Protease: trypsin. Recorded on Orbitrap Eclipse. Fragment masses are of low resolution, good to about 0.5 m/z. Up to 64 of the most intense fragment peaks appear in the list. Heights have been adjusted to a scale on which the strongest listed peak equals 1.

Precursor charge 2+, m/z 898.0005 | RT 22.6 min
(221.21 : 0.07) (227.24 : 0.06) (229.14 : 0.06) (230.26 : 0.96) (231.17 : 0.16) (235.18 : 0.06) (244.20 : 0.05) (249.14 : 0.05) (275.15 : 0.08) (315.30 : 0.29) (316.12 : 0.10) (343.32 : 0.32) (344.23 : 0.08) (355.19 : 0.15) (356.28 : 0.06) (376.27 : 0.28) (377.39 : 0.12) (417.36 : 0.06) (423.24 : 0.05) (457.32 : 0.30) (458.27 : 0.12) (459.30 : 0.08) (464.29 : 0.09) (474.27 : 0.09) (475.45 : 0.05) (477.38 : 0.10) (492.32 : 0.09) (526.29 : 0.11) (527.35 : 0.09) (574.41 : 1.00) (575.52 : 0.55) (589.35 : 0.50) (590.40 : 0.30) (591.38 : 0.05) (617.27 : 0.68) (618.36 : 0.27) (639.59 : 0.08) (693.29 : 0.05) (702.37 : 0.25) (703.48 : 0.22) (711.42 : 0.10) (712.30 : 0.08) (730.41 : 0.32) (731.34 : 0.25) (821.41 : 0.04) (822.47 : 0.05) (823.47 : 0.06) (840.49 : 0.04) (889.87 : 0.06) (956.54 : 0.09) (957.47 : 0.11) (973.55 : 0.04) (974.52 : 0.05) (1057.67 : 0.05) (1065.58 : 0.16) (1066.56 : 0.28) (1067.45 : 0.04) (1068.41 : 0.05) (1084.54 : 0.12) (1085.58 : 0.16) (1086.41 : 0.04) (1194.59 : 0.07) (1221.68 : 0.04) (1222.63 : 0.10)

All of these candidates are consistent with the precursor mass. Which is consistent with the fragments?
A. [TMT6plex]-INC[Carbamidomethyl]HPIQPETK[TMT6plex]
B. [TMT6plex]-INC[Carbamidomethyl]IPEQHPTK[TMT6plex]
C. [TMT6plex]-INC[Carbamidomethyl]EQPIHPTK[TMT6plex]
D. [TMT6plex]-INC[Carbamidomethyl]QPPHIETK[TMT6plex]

Answer B: [TMT6plex]-INC[Carbamidomethyl]IPEQHPTK[TMT6plex].

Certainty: confident
Marked peaks:
m/z 315.30: a1
m/z 343.32: b1
m/z 376.27: y1
m/z 457.32: b2
m/z 458.27: b2 isotope
m/z 477.38: y2
m/z 574.41: y3
m/z 589.35: a3
m/z 617.27: b3
m/z 618.36: b3 isotope
m/z 702.37: a4
m/z 711.42: y4
m/z 730.41: b4
m/z 821.41: y5-H2O
m/z 822.47: y5-NH3
m/z 956.54: b6
m/z 1065.58: y7
m/z 1066.56: b7-H2O
m/z 1084.54: b7
m/z 1221.68: b8